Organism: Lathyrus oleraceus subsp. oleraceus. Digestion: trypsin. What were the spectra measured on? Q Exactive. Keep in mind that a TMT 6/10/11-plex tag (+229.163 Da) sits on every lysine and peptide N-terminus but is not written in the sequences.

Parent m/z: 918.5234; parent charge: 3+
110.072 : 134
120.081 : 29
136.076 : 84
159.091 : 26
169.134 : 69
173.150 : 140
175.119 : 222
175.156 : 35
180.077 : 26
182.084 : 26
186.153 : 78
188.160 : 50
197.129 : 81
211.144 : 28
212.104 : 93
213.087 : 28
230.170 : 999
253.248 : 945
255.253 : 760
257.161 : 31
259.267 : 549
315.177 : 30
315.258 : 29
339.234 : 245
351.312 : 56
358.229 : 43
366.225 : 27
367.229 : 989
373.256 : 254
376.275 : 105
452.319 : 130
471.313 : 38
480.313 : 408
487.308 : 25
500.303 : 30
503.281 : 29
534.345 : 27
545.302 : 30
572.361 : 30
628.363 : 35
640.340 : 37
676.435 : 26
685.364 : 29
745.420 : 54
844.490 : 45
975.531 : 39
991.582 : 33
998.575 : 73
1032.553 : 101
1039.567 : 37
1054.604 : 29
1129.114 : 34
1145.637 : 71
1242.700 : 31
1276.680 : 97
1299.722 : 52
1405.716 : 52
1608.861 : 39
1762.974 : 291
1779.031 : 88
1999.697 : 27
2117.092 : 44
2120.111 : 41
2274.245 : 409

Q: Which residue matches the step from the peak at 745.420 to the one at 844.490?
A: Subtraction gives 99.070, which matches the residue mass of valine (V) (99.068).

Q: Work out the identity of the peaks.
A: 175.12 y1 | 373.26 y3 | 545.30 y5 | 745.42 y7 | 844.49 y8 | 975.53 y9 | 1032.55 y10 | 1145.64 y11 | 1276.68 y12 | 1405.72 y13 | 1762.97 y14 | 1039.57 y17++ | 2274.25 y19 | 367.23 b1 | 480.31 b2 | 676.44 b4 | 991.58 b7 | 1779.03 b12 | 257.16 y2-NH3 | 1129.11 y19-NH3++ | 339.23 a1 | 452.32 a2 | 169.13 int(PV-CO) | 197.13 int(PV) | 211.14 int(IP) | 487.31 int(KE) | 110.07 H immonium | 230.17 cleaved tag

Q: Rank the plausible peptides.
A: {"HIPVISDKEMLGMVSIGDVVR": 0.99}

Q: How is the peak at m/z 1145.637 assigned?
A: The ion at m/z 1145.637 is y11, corresponding to the last 11 residues (LGMVSIGDVVR), charge 1+.

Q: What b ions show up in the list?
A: b1, b2, b4, b7 and b12.